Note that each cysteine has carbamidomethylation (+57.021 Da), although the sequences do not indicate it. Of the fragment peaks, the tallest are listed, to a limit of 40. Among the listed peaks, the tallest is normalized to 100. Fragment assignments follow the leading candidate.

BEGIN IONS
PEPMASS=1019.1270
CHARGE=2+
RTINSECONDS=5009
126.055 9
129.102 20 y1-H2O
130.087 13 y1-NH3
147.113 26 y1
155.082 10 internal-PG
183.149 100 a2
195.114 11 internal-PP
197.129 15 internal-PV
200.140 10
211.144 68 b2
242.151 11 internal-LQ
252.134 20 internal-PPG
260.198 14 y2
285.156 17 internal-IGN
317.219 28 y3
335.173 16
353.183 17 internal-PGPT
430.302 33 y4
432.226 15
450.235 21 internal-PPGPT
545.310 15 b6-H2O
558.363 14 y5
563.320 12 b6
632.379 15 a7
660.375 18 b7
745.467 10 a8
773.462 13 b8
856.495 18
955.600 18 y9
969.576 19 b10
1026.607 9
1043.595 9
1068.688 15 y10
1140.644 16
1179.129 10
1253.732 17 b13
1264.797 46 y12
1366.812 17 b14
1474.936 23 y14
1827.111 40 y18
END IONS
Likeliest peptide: LPPGPTPLPVIGNILQIGIK (confidence 0.95); alternatively PLPGPTPLPVIGNILQIGIK (confidence 0.05)
Mods: none; Calculated mass: 2036.2398 Da; Matched intensity: 87%; Taxon: Homo sapiens; Measured neutral mass: 2036.239 Da; Order not fixed by the main ion series: L1-P2, P3-T6, P9-V10, G12-N13

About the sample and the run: Sample species: Homo sapiens. Sample conditions: clinical group: histologically normal; time: adult; material: liver; extract: basic reversed-phase peptide fractionation; method: basic reversed-phase fractionation, LTQ Orbitrap Elite; fraction: 18. Proteolysis was carried out with trypsin. MS/MS fragmentation: HCD.